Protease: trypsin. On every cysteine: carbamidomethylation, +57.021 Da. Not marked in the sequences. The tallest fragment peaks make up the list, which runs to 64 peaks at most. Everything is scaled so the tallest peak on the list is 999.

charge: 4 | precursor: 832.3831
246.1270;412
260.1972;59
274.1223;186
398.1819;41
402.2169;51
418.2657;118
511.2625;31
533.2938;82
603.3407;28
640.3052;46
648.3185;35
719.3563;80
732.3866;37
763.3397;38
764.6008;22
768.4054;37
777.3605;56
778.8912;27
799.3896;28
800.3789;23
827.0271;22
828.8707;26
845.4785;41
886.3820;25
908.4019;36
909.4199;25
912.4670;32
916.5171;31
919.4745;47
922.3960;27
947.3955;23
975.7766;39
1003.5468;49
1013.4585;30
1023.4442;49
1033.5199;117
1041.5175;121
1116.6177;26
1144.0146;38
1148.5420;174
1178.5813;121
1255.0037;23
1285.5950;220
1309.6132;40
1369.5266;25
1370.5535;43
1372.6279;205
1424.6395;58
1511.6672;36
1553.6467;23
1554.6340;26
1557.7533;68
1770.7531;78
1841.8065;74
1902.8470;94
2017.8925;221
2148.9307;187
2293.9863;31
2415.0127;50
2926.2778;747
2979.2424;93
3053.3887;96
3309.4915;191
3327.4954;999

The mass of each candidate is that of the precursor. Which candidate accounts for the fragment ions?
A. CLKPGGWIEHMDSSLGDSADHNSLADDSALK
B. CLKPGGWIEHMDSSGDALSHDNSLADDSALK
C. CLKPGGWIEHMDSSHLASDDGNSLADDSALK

B; CLKPGGWIEHMDSSGDALSHDNSLADDSALK. Matches (b and y ions) = 24 for A, 29 for B and 23 for C.

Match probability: 99%
Ion assignments:
ion	m/z
a2	246.1270
y2	260.1972
b2	274.1223
int. PGGW	398.1819
b3	402.2169
y4	418.2657
int. PGGWI	511.2625
y5	533.2938
int. PGGWIE	640.3052
y6	648.3185
y7	719.3563
y15(2+)	778.8912
b7	799.3896
b8	912.4670
y9	919.4745
y28(3+)	975.7766
y10	1033.5199
b9	1041.5175
y11	1148.5420
b10	1178.5813
y12	1285.5950
b11	1309.6132
y13	1372.6279
b12	1424.6395
b13	1511.6672
b16	1770.7531
b17	1841.8065
y19	1902.8470
y20	2017.8925
y21	2148.9307
b21	2293.9863
y23	2415.0127
b28-NH3	2979.2424
y29	3053.3887